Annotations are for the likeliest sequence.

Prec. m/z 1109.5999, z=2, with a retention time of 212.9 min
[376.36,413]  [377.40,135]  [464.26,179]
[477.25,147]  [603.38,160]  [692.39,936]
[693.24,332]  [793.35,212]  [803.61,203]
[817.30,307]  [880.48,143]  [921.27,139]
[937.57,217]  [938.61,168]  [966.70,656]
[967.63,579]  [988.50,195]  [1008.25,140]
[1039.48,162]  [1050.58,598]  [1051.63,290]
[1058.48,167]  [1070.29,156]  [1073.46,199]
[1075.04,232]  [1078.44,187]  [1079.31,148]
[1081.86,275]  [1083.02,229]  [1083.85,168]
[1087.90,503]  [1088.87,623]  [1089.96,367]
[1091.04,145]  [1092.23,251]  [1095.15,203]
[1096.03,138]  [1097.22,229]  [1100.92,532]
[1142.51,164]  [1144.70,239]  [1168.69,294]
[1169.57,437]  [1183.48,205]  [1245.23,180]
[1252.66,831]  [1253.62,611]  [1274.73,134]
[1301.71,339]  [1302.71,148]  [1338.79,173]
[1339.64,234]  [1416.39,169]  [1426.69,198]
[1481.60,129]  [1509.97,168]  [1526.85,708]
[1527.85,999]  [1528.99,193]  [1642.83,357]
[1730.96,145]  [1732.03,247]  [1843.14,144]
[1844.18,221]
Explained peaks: {"y1 +K[TMT6plex]": 376.36, "y3 +NI": 603.38, "y5 +SL": 803.61, "y6 +Y": 966.70, "y8 +SD": 1168.69, "y10 +GI": 1338.79, "y12 +TS": 1526.85, "b2 +[TMT6plex]-FS": 464.26, "b4 +ID": 692.39, "b5 +T": 793.35, "b6 +S": 880.48, "b7 +G": 937.57, "b8 +I": 1050.58, "b10 +SD": 1252.66, "precursor-H2O^2": 1100.92, "b4 M+1": 693.24, "b8 M+1": 1051.63, "b10 M+1": 1253.62}
Putative IDs:
  [TMT6plex]-FSIDTSGISDYSLNIK[TMT6plex] [99%]
Formula: C94[13C]8H162N20[15N]2O32; Backbone bonds with an ion: 10 of 15; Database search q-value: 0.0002; Protein match: Murinoglobulin 1 like 1 (Mug5, A0A8I5Y1T7); Residues: 394-409; Taxon: Rattus norvegicus; Observed mass: 2217.185 Da; Order not shown by the fragments: F1-S2, I3-D4, S9-D10, S12-L13, N14-I15

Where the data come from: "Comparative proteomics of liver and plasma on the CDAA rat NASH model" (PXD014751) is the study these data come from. The sample originates from Rattus norvegicus. Sample conditions: strain: Han Wistar (RjHan:WI); time: 12 weeks on diet; diet: CDAA and CSAA animals mixed in one TMT plex. Protein cleavage by trypsin. Acquired on Orbitrap Fusion Lumos with CID. Fragment m/z values are accurate only to about 0.5.